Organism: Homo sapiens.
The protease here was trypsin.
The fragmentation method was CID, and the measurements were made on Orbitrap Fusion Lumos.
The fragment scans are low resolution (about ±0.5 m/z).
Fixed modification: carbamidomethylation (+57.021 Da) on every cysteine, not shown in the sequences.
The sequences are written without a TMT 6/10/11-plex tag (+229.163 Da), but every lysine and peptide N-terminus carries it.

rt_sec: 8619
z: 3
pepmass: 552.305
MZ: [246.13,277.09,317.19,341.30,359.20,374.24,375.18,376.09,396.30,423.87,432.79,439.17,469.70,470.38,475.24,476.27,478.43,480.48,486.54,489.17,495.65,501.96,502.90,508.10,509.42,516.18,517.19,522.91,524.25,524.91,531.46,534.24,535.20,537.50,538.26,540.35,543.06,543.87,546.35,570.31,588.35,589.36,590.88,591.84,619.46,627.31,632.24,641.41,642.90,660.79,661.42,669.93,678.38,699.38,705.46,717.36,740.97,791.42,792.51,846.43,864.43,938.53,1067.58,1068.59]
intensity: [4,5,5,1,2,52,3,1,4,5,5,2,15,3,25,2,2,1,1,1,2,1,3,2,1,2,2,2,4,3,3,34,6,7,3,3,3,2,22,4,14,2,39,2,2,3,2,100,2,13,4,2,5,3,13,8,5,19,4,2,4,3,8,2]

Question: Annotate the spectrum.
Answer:
y2 246.13
y4 374.24
y4 iso1 375.18
y8++ 432.79
b6++ 469.70
y5 475.24
y5 iso1 476.27
b7++ 534.24
y6-H2O 570.31
y6 588.35
y6 iso1 589.36
b8++ 590.88
b9++ 641.41
b10-H2O++ or y12-H2O++ 660.79
b4 678.38
y7-H2O 699.38
b11++ 705.46
y7 717.36
b12++ 740.97
b5 791.42
b5 iso1 792.51
y8-H2O 846.43
y8 864.43
b6 938.53
b7 1067.58
b7 iso1 1068.59

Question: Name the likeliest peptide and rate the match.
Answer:
1. SVFDIFELTGAAR, probability 99%